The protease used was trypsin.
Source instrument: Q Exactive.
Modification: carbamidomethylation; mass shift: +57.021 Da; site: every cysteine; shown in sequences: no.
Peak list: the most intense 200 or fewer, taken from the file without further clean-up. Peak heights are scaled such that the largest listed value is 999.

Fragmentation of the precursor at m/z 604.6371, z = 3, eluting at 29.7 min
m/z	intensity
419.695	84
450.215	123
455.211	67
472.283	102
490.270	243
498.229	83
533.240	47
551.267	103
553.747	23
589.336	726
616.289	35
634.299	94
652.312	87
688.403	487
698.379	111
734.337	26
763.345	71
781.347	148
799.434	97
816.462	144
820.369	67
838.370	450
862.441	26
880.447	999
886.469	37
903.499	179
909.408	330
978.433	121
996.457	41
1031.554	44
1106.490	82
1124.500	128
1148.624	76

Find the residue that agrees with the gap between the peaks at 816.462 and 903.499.
The two peaks differ by 87.037; this matches serine (S), residue mass 87.032.

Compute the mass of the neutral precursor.
Neutral mass = 3 × (m/z − 1.00728) = 1810.889 Da.

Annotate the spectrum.
  490.27 y(4)
  589.34 y(5)
  688.40 y(6)
  816.46 y(7)
  903.50 y(8)
  1031.55 y(10)
  450.22 b(4)
  551.27 b(5)
  652.31 b(6)
  781.35 b(7)
  838.37 b(8)
  419.70 b(8)(2+)
  909.41 b(9)
  455.21 b(9)(2+)
  996.46 b(10)
  1124.50 b(11)
  799.43 y(7)-17
  886.47 y(8)-17
  533.24 b(5)-18
  634.30 b(6)-18
  763.35 b(7)-18
  820.37 b(8)-18
  978.43 b(10)-18
  1106.49 b(11)-18
  553.75 b(11)-18(2+)

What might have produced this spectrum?
(+42.01)-AHAQTTEGASQVVESVR
P(correct): 99%
Alternatives: none found

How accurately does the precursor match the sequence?
m/z calculated: 604.6343. Resulting error: +4.7 ppm.

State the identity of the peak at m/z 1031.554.
m/z: 1031.554 | Ion: y(10) | Description: the last 10 residues (GASQVVESVR), charge 1+

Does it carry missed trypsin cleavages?
No.

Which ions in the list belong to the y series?
y4, y5, y6, y7, y8 and y10.